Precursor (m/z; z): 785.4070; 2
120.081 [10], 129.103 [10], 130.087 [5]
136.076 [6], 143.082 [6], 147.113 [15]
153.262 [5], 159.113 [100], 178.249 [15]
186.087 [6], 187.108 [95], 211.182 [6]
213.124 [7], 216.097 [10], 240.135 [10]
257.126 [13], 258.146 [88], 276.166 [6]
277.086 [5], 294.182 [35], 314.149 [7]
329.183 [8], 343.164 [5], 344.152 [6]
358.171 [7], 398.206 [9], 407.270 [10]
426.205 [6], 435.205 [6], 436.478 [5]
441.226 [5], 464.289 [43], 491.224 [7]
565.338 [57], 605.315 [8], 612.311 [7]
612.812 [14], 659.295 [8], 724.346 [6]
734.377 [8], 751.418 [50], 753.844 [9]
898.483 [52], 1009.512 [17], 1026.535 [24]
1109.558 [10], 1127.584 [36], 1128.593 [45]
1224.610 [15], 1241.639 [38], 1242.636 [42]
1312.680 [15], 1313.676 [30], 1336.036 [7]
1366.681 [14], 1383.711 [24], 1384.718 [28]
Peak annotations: [(147.113, "y1 +K"), (294.182, "y2 +F"), (407.270, "y3 +L"), (464.289, "y4 +G"), (565.338, "y5 +T"), (751.418, "y6 +W"), (898.483, "y7 +F"), (1026.535, "y8 +Q"), (1127.584, "y9 +T"), (1241.639, "y10 +N"), (1312.680, "y11 +A"), (1383.711, "y12 +A"), (187.108, "b2 +SV"), (258.146, "b3 +A"), (329.183, "b4 +A"), (129.103, "y1-H2O"), (130.087, "y1-NH3"), (441.226, "y7-NH3++"), (1009.512, "y8-NH3"), (1224.610, "y10-NH3"), (612.311, "y10-H2O++"), (612.812, "y10-NH3++"), (1366.681, "y12-NH3"), (240.135, "b3-H2O"), (426.205, "b5-NH3"), (159.113, "a2"), (143.082, "AA internal"), (186.087, "AN internal"), (216.097, "NT internal"), (257.126, "AAN internal"), (358.171, "AANT internal"), (435.205, "FWT internal"), (491.224, "NTQF internal"), (120.081, "immonium F"), (1128.593, "y9 isotope"), (1242.636, "y10 isotope"), (1384.718, "y12 isotope")]
Plausible peptides: {"SVAANTQFWTGLFK": "99%"}
PTMs: none; Error: +0.5 ppm; Share of listed intensity explained: 85%; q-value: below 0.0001; Taxon: Caenorhabditis elegans; Residues the ladder does not order: S1-V2

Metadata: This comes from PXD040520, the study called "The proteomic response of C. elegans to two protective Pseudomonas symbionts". The material is from Caenorhabditis elegans. Conditions of this sample: material: whole body; genotype: wild type; treatment: Escherichia coli OP50 (control); time: 12 h post L4 (young adult); medium: peptone-free medium plates. Digestion enzyme: trypsin. Spectra from Orbitrap Fusion Lumos, fragmentation method HCD.